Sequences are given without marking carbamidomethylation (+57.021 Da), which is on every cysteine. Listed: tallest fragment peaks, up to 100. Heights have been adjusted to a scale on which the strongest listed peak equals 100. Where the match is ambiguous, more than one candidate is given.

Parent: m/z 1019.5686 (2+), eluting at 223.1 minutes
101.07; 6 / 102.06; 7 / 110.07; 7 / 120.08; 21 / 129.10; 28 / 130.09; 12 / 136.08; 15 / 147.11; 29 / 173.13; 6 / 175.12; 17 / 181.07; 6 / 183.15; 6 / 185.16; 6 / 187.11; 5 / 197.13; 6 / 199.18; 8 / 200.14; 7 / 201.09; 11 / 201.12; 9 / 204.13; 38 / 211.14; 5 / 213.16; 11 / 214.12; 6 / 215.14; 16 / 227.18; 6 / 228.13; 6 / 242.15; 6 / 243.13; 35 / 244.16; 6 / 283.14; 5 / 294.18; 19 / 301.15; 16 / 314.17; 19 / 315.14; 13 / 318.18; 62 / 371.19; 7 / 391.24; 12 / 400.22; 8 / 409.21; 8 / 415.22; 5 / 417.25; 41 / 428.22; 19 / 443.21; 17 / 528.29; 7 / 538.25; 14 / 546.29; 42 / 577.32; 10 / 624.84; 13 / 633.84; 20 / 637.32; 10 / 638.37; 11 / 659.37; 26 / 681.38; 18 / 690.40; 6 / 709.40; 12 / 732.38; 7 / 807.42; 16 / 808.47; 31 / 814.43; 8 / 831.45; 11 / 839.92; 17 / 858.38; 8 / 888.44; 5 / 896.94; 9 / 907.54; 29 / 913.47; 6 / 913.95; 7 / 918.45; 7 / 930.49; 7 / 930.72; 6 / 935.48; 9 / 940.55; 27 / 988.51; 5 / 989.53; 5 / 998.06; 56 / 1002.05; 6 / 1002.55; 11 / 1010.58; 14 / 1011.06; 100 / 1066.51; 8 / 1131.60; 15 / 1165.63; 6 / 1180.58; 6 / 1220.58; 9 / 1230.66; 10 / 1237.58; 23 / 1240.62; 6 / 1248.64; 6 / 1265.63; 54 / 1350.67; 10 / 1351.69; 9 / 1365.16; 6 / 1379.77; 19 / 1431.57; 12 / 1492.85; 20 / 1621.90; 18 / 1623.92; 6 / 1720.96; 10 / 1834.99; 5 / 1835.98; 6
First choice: [Carbamyl]-DRLPLAVVGSNTIIEVNGK
Confidence: 0.99
Modified residues: carbamylation on the N-terminus
Molecular formula: C88H152N26O29
Monoisotopic mass: 2037.1219 Da
Matched intensity: 55%
Protein's organism: Homo sapiens
Assigned peaks: 147.11 -> y1 | 204.13 -> y2 | 318.18 -> y3 | 417.25 -> y4 | 546.29 -> y5 | 659.37 -> y6 | 1131.60 -> y11 | 1230.66 -> y12 | 940.55 -> y18^2 | 315.14 -> b2 | 428.22 -> b3 | 638.37 -> b5 | 709.40 -> b6 | 808.47 -> b7 | 907.54 -> b8 | 1165.63 -> b11 | 633.84 -> b12^2 | 1379.77 -> b13 | 1492.85 -> b14 | 1621.90 -> b15 | 1720.96 -> b16 | 1834.99 -> b17 | 129.10 -> y1-H2O | 130.09 -> y1-NH3 | 187.11 -> y2-NH3 | 301.15 -> y3-NH3 | 400.22 -> y4-NH3 | 624.84 -> b12-H2O^2 | 681.38 -> b13-H2O^2 | 1011.06 -> precursor-NH3^2 | 183.15 -> internal LP-CO | 197.13 -> internal TI-H2O | 199.18 -> internal II-CO | 211.14 -> internal LP | 214.12 -> internal VN | 215.14 -> internal TI | 227.18 -> internal II | 243.13 -> internal IE | 102.06 -> Imm-E

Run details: In terms of species, the sample is from Homo sapiens. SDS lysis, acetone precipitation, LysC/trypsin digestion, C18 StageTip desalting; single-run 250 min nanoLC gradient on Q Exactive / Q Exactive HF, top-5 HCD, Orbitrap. Proteins were digested with trypsin. Fragmentation = HCD.